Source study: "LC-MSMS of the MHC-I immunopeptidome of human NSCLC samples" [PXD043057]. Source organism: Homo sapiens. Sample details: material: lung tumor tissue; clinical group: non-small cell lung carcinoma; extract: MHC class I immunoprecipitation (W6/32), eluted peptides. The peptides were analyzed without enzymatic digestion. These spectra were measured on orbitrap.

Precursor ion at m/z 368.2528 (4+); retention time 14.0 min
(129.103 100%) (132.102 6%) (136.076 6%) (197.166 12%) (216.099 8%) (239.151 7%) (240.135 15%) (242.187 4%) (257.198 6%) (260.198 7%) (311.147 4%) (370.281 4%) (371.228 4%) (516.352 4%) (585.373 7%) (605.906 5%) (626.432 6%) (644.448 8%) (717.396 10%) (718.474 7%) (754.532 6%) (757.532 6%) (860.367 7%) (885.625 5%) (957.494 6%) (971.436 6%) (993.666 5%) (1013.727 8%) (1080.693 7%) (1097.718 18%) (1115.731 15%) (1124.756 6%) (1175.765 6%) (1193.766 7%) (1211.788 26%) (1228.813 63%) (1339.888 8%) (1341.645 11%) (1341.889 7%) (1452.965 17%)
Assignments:
  1228.813 y10
  1211.788 y10-17
  1013.727 y8
  644.448 y5
  1193.766 b10-17
  1341.889 y11
  585.373 b5
  260.198 y2
  132.102 y1
  757.532 y6
  1124.756 y9-17
  885.625 y7
  605.906 b10^2
  242.187 b2
  371.228 y3-17
  516.352 y4
  370.281 internal KKL
Proposed sequence: KISQKKLKKQKL (prob. 99%)
Mods: none
Chemical formula: C67H128N20O16
Theoretical neutral mass: 1468.9817 Da
Backbone bonds with an ion: 9 of 11
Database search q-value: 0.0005